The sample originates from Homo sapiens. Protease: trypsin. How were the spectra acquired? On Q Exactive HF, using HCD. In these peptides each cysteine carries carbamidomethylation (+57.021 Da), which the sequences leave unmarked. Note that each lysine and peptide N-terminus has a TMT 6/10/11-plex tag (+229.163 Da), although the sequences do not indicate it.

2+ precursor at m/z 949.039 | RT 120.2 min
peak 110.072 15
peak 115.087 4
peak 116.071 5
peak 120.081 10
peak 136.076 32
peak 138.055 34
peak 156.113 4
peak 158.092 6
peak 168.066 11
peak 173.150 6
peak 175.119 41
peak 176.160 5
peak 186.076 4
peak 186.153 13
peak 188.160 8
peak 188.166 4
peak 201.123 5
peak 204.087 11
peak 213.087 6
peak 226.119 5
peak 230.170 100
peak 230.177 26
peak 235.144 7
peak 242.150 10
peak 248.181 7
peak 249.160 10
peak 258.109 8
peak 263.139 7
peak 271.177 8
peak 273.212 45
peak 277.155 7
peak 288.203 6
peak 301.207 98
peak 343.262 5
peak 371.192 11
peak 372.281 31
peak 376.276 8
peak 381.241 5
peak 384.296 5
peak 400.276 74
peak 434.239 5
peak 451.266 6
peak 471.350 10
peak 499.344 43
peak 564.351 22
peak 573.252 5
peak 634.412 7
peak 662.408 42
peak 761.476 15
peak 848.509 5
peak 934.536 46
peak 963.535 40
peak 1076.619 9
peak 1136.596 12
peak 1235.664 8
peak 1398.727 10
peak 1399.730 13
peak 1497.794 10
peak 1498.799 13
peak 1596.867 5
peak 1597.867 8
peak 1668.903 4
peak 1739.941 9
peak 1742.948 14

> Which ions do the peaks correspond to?
- 175.119: y1
- 288.203: y2
- 451.266: y3
- 564.351: y4
- 934.536: y7
- 1136.596: y9
- 1235.664: y10
- 1398.727: y11
- 1497.794: y12
- 1596.867: y13
- 301.207: b1
- 400.276: b2
- 499.344: b3
- 662.408: b4
- 761.476: b5
- 848.509: b6
- 963.535: b7
- 1076.619: b8
- 158.092: y1-NH3
- 271.177: y2-NH3
- 434.239: y3-NH3
- 273.212: a1
- 372.281: a2
- 471.350: a3
- 634.412: a4
- 235.144: int(VY-CO)
- 242.150: int(IQ)
- 249.160: int(LY-CO)
- 258.109: int(QE)
- 263.139: int(VY)
- 277.155: int(LY)
- 371.192: int(IQE)
- 136.076: immonium Y
- 230.170: cleaved tag
- 1399.730: y11 iso1
- 1498.799: y12 iso1
- 1597.867: y13 iso1

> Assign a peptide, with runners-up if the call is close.
AVVYVSDIQELYIR (0.99)